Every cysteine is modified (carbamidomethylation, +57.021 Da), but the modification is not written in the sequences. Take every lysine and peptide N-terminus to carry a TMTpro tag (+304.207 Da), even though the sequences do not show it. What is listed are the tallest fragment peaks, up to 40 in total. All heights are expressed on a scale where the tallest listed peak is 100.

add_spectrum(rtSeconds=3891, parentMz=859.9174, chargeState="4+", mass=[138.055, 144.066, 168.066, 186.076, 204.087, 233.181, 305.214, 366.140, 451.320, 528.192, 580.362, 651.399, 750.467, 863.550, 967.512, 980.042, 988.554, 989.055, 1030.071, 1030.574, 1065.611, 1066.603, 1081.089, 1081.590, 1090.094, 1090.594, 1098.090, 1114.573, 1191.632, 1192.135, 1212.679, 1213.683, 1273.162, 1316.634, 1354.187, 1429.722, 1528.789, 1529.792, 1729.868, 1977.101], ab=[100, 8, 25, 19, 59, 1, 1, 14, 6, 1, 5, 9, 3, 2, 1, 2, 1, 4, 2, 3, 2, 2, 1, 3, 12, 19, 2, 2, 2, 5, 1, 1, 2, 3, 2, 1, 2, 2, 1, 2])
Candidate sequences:
  N[Glycan:HexNAc4Hex4]MTLFSDLVAEK - good, 90%
Molecular formula: C132[13C]14H240N20[15N]4O66S
Theoretical neutral mass: 3435.6233 Da
Bond coverage: 7 of 11
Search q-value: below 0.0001
Taxon: Homo sapiens
Measured neutral mass: 3435.640 Da
Annotation:
ion	m/z
y1	451.320
y2	580.362
y3	651.399
y4	750.467
y5	863.550
y7	1065.611
y8	1212.679
HexNAc fragment	138.055
HexNAc fragment	144.066
HexNAc-2H2O	168.066
HexNAc-H2O	186.076
HexNAc	204.087
HexHexNAc	366.140
Hex2HexNAc	528.192
Y0^2	988.554
Y1^2	1090.094
Y2^2	1191.632
tag ion	305.214
Y1^2 M+1	1090.594
Y2^2 M+1	1192.135
y8 M+1	1213.683

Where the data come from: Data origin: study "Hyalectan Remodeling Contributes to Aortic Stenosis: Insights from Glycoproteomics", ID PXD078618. Derived from Homo sapiens. Glycoproteomic profiling of human aortic valve leaflets to study extracellular matrix and proteoglycan (hyalectan) remodeling in calcific aortic valve disease. Control valves from transplant donors were compared with noncalcified and calcified regions of diseased valves, multiplexed by TMTpro labelling with a pooled reference channel. The sample: material: aortic valve leaflet; extract: guanidine HCl extract, glycopeptide enriched (HILIC-Z); multiplexed groups: control valve, noncalcified and calcified regions of diseased valve, pooled reference. Proteins were digested with trypsin. The instrument in this experiment was Orbitrap Ascend; ions were fragmented by HCD.